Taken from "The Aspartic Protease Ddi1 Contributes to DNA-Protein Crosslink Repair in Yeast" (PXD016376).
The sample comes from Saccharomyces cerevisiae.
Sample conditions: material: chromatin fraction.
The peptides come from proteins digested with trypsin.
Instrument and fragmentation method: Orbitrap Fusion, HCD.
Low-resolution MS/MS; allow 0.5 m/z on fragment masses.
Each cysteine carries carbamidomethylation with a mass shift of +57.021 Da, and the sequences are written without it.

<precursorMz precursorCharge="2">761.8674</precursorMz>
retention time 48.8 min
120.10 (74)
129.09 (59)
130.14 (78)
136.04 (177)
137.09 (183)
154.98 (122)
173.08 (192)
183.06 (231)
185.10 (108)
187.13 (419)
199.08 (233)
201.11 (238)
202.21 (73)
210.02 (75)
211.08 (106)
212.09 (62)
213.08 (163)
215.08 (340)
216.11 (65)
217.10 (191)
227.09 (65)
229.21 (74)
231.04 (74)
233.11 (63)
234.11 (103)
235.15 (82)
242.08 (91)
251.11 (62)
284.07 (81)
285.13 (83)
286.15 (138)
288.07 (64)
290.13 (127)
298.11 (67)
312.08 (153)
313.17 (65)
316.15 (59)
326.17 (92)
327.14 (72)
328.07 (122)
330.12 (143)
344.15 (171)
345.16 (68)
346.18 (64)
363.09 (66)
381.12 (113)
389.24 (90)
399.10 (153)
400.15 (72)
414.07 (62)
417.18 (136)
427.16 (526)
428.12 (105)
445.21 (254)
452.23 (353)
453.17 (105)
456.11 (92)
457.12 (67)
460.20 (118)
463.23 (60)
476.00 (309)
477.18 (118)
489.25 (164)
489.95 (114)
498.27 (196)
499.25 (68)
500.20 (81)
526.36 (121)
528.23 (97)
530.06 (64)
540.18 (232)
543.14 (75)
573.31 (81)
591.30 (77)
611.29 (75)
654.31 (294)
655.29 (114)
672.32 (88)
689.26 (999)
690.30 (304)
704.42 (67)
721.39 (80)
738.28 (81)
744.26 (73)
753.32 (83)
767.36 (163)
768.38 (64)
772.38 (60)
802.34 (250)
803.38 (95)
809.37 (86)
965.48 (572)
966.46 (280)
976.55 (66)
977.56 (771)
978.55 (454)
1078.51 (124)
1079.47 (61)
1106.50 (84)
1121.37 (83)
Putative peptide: DVETIYIPDNESK
Estimated probability: 0.99
Calculated monoisotopic mass: 1521.7199 Da
Error: +0.2 ppm
Matched intensity: 39%
Bond coverage: 9 of 12
Organism: Saccharomyces cerevisiae
Observed mass: 1521.720 Da
Order not shown by the fragments: D1-V2, P8-D9, S12-K13
Ions assigned:
689.26: y6
965.48: y8
427.16: b4-H2O
187.13: a2
215.08: b2
690.30: y6+i
966.46: y8+i
445.21: b4
802.34: y7
217.10: y2-NH3
136.04: imm(Y)
344.15: b3
417.18: a4
1078.51: y9
477.18: y4
460.20: y4-NH3
428.12: b4-H2O+i
234.11: y2
803.38: y7+i
326.17: b3-H2O
672.32: y6-NH3
721.39: b6
130.14: y1-NH3
363.09: y3
1079.47: y9+i
129.09: y1-H2O
316.15: a3